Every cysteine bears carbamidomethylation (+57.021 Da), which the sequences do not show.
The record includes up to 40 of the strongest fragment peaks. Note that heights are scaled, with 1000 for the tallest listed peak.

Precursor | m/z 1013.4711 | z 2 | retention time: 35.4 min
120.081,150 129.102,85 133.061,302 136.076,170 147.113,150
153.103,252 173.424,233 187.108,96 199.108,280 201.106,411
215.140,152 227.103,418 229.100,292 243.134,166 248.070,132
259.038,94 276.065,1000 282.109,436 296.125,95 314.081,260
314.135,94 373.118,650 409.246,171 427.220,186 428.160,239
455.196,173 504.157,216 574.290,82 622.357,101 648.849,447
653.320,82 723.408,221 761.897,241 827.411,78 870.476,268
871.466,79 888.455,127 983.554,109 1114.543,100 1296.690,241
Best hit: DCPMPEPSELFTNVYVK - very high, 99%
Bonds covered: 10 of 16
Precursor neutral mass: 2024.928 Da
Peak identities:
120.081,150[F immonium] 129.102,85[y1-H2O] 133.061,302[n/a] 136.076,170[Y immonium] 147.113,150[y1]
153.103,252[n/a] 173.424,233[n/a] 187.108,96[n/a] 199.108,280[internal PE-CO] 201.106,411[internal PM-CO]
215.140,152[internal EL-CO] 227.103,418[internal PE] 229.100,292[internal PM] 243.134,166[internal EL] 248.070,132[a2]
259.038,94[n/a] 276.065,1000[b2] 282.109,436[n/a] 296.125,95[internal EPS-H2O] 314.081,260[n/a]
314.135,94[internal EPS] 373.118,650[b3] 409.246,171[y3] 427.220,186[internal PSEL] 428.160,239[n/a]
455.196,173[internal PMPE] 504.157,216[b4] 574.290,82[internal PSELF] 622.357,101[y5] 648.849,447[y11^2]
653.320,82[n/a] 723.408,221[y6] 761.897,241[y13^2] 827.411,78[y14^2] 870.476,268[y7]
871.466,79[n/a] 888.455,127[n/a] 983.554,109[y8] 1114.543,100[n/a] 1296.690,241[y11]

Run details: The material is from Arabidopsis thaliana. RNA polymerase V was affinity purified from an Arabidopsis thaliana T87 cell line stably expressing FLAG-tagged NRPE1 and analysed by LC-MS/MS to confirm its subunit composition, supporting a cryo-EM structure of the Pol V elongation complex bound to KTF1. A single run was acquired. Sample conditions: strain: T87 cell line; material: cultured cells; genotype: stably expressing 3xFLAG-10xHis-NRPE1 and GFP; extract: anti-FLAG affinity purified Pol V complex; medium: JPL3 medium. Digestion protease: trypsin. Instrument: Q Exactive, HCD.